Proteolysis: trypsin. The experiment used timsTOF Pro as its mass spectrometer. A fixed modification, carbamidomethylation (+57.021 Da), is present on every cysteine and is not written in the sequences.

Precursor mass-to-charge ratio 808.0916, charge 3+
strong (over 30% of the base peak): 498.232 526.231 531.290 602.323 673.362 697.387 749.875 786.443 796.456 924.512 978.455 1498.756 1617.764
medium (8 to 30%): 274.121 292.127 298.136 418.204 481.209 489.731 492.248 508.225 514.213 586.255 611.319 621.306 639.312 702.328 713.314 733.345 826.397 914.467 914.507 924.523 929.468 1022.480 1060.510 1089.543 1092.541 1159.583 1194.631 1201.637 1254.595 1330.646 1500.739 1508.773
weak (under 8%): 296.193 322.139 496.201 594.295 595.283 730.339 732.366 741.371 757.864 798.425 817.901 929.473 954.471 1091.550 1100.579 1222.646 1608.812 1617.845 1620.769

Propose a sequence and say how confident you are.
#1 DTGKPVVVQPAETDAQIAALNER (prob. 0.99)

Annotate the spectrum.
418.204 y3; 514.213 internal PAETD; 531.290 y4; 602.323 y5; 611.319 b12(2+); 673.362 y6; 697.387 b7; 741.371 y14-17(2+); 749.875 y14(2+); 786.443 y7; 796.456 b8; 914.507 y8; 924.512 b9; 1100.579 y10; 1201.637 y11; 1330.646 y12; 1498.756 y14; 1508.773 b15; 1608.812 y15-18
Looks chimeric with: FGSAYIPM(+15.99)DETLTR [z=2] - 292.127 b3; 526.231 b5; 639.312 b6; 978.455 y8; 1254.595 y10